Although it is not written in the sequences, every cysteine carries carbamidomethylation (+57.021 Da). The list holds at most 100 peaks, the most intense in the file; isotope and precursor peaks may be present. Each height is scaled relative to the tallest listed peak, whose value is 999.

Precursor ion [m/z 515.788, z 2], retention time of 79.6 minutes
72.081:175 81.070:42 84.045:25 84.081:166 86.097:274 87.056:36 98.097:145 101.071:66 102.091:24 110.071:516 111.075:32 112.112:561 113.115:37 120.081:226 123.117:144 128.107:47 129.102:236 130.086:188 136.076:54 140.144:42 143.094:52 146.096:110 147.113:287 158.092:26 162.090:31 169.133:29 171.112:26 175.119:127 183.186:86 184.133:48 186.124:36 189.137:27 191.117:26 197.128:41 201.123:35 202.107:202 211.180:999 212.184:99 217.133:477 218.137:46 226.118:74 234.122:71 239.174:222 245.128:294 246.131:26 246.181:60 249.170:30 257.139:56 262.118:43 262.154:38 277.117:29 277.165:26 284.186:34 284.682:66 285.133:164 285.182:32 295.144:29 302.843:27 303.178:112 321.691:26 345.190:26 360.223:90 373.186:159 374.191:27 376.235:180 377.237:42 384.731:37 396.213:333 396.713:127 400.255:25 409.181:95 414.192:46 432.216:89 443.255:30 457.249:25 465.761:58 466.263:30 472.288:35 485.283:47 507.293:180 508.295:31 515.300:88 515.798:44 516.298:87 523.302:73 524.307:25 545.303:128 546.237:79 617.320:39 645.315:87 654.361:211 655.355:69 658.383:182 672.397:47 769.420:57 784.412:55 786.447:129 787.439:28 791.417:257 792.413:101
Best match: (+26)-FAQLIEQR (prob. 85%)
Modifications: an acetaldehyde adduct on the N-terminus
Protein match: Lysophosphatidic acid phosphatase type 6 (Acp6, Q8BP40)
Location: 265-272
Observed mass: 1029.561 Da
Residues the ladder does not order: F1-A2
What each peak is:
217.133 → a2
245.128 → b2
86.097 → imm(L/I)
120.081 → imm(F)
658.383 → y5
373.186 → b3
786.447 → y6
545.303 → y4
175.119 → y1
303.178 → y2
146.096 → a1
432.216 → y3
101.071 → imm(Q)
769.420 → y6-NH3
218.137 → a2 isotope
374.191 → b3 isotope
345.190 → a3
246.131 → b2 isotope
158.092 → y1-NH3
84.045 → imm(E-H2O)

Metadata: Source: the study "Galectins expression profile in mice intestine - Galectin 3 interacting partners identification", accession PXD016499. Sample from Mus musculus. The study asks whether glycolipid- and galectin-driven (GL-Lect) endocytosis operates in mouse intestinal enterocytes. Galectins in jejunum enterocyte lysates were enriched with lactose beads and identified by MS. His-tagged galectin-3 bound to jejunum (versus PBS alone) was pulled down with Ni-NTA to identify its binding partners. Conditions of this sample: strain: C57BL/6; material: jejunum enterocytes. Protease used: trypsin. Fragmentation used: HCD.